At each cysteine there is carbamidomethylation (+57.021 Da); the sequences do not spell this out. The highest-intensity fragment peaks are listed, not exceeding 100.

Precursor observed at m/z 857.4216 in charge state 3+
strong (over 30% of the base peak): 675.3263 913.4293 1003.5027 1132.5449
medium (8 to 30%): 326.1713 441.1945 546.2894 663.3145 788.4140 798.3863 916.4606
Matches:
* PGLTQDSVDPLDSLESQIEELER: 90%
PTMs: none
Precursor error: +1.3 ppm
Intensity explained: 95%
From protein: Uncharacterized protein (NEZAVI_LOCUS540, A0A9P0E185)
Observed mass: 2569.243 Da
Stretches of unproven order: P1-V8, P10-L14, E20-R23
Peak labels: 326.17 (internal DPL), 441.19 (internal DPLD), 546.29 (y4), 675.33 (y5), 788.41 (y6), 798.39 (b8), 913.43 (b9), 916.46 (y7), 1003.50 (y8), 1132.54 (y9)

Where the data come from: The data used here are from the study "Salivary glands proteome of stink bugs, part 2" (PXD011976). Source species: Nezara viridula. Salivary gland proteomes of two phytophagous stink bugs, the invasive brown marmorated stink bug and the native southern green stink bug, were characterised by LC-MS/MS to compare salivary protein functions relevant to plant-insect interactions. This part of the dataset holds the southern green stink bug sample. Sample conditions: material: salivary glands; sex and stage: mature female; extract: soluble protein extract, trypsin digest. The digest was prepared with trypsin. Mass spectrometer: Q Exactive Plus.